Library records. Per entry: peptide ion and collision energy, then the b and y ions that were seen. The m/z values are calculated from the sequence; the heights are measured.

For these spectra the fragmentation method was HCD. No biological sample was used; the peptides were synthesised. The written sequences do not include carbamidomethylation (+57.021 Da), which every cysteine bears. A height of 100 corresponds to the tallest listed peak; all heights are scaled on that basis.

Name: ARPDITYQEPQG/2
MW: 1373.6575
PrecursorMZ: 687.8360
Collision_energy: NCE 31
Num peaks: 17
204.098 13 y2
228.146 6 b2
301.151 79 y3
409.214 1 b7(2+)
430.193 2 y4
440.225 11 b4
473.243 2 b8(2+)
537.764 3 b9(2+)
553.309 8 b5
558.252 1 y5
586.291 1 b10(2+)
654.357 13 b6
817.420 16 b7
945.479 27 b8
1074.521 100 b9
1147.527 1 y10
1171.574 1 b10

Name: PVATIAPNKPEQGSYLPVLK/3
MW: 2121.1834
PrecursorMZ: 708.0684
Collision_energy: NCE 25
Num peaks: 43
147.113 9 y1
197.128 95 b2
260.197 14 y2
268.166 73 b3
359.265 1 y3
369.213 45 b4
446.766 1 b9(2+)
456.318 28 y4
482.297 27 b5
495.293 1 b10(2+)
502.792 2 y9(2+)
553.334 33 b6
559.814 1 b11(2+)
569.402 4 y5
615.840 12 y11(2+)
623.843 2 b12(2+)
650.387 1 b7
652.354 1 b13(2+)
679.888 6 y12(2+)
695.870 2 b14(2+)
732.465 3 y6
736.909 4 y13(2+)
764.430 1 b8
785.435 94 y14(2+)
819.497 3 y7
820.954 100 y15(2+)
833.944 5 b16(2+)
876.519 8 y8
877.496 37 y16(2+)
882.470 1 b17(2+)
892.525 2 b9
928.020 39 y17(2+)
932.004 2 b18(2+)
963.538 100 y18(2+)
988.546 1 b19(2+)
1004.578 5 y9
1013.073 10 y19(2+)
1118.620 1 b11
1133.620 2 y10
1230.673 16 y11
1472.811 1 y13
1569.864 2 y14
1666.880 1 b16

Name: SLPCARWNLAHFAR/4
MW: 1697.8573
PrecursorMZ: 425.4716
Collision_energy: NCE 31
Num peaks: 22
175.119 17 y1
201.123 40 b2
246.156 9 y2
265.645 26 y4(2+)
301.164 5 y5(2+)
357.706 2 y6(2+)
393.224 31 y3
414.560 3 y10(3+)
436.221 9 b11(3+)
467.903 16 y11(3+)
485.243 9 b12(3+)
500.254 100 y12(3+)
530.283 50 y4
585.818 3 y9(2+)
601.320 25 y5
621.336 36 y10(2+)
701.352 79 y11(2+)
714.405 5 y6
749.878 1 y12(2+)
828.448 2 y7
871.424 1 b7
1014.527 3 y8

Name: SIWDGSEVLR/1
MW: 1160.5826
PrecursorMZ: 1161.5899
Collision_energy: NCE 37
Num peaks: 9
175.119 43 y1
201.123 9 b2
288.203 7 y2
387.271 14 y3
502.230 4 b4
516.314 5 y4
603.346 4 y5
646.283 7 b6
660.367 100 y6

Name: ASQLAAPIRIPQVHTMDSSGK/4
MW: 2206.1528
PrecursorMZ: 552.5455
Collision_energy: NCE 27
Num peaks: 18
147.113 11 y1
159.076 17 b2
287.135 14 b3
378.198 6 y4
400.219 7 b4
431.690 4 y8(2+)
471.256 4 b5
555.963 50 y15(3+)
579.642 39 y16(3+)
603.321 100 y17(3+)
641.016 91 y18(3+)
683.702 12 y19(3+)
712.713 7 y20(3+)
725.313 8 y7
728.372 6 y13(2+)
833.441 29 y15(2+)
868.959 10 y16(2+)
904.478 16 y17(2+)

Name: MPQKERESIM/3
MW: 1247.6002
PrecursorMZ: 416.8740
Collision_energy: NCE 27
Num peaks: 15
150.058 70 y1
229.101 2 b2
263.142 3 y2
446.731 3 y7(2+)
450.224 3 b7(2+)
485.254 30 b4
493.740 46 b8(2+)
510.761 4 y8(2+)
550.282 39 b9(2+)
559.287 100 y9(2+)
635.318 3 y5
764.361 6 y6
892.456 17 y7
986.472 8 b8
1020.514 5 y8

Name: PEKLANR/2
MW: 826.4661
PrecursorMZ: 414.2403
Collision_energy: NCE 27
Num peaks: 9
175.119 19 y1
227.103 33 b2
289.162 6 y2
301.193 8 y5(2+)
360.199 31 y3
365.714 5 y6(2+)
473.283 56 y4
601.378 100 y5
730.421 48 y6

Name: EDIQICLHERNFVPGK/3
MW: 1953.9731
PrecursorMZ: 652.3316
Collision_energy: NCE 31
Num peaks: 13
147.113 26 y1
204.134 12 y2
245.077 30 b2
301.187 100 y3
358.161 4 b3
486.219 3 b4
542.288 12 y9(2+)
598.830 4 y10(2+)
678.846 41 y11(2+)
735.388 52 y12(2+)
799.417 37 y13(2+)
855.959 10 y14(2+)
913.473 6 y15(2+)

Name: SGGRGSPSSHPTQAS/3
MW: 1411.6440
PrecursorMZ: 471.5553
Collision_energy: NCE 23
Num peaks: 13
106.050 27 y1
177.087 14 y2
364.172 2 y7(2+)
455.710 6 b10(2+)
456.215 3 y9(2+)
502.237 5 b6
554.760 13 b12(2+)
618.789 81 b13(2+)
640.305 6 y6
654.308 100 b14(2+)
663.313 5 y14(2+)
910.413 9 b10
911.422 5 y9

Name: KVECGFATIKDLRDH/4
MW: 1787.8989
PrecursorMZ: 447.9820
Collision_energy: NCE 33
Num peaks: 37
156.077 100 y1
214.106 1 y3(2+)
219.110 9 y5(3+)
228.171 4 b2
259.126 2 b4(2+)
270.648 93 y4(2+)
271.104 5 y2
287.636 1 b5(2+)
299.503 1 y7(3+)
328.162 2 y5(2+)
333.186 3 y8(3+)
356.865 2 y9(3+)
357.213 12 b3
392.209 28 y6(2+)
405.888 1 y10(3+)
427.205 4 y3
448.751 19 y7(2+)
478.238 1 y12(3+)
499.275 16 y8(2+)
517.244 3 b4
534.793 20 y9(2+)
540.289 23 y4
574.265 22 b5
608.328 3 y10(2+)
625.316 3 b11(2+)
636.838 4 y11(2+)
655.316 22 y5
716.854 1 y12(2+)
721.334 6 b6
781.375 1 y13(2+)
783.411 20 y6
792.371 2 b7
893.419 1 b8
896.495 6 y7
997.543 1 y8
1006.503 1 b9
1068.580 1 y9

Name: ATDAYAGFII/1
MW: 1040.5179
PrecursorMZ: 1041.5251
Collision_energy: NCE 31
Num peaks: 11
173.092 14 b2
245.186 20 y2
288.119 88 b3
359.156 100 b4
392.254 3 y3
520.313 4 y5
522.219 54 b5
593.257 28 b6
650.278 42 b7
797.346 42 b8
910.430 8 b9

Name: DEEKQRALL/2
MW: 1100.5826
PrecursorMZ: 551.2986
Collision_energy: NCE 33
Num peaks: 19
132.102 14 y1
245.077 84 b2
245.186 13 y2
364.742 27 y6(2+)
374.119 13 b3
393.691 33 b6(2+)
429.209 41 b7(2+)
429.264 37 y7(2+)
472.324 34 y4
485.751 41 b8(2+)
493.785 28 y8(2+)
502.214 1 b4
600.383 100 y5
630.273 4 b5
728.478 71 y6
786.374 7 b6
857.520 51 y7
970.495 6 b8
986.563 1 y8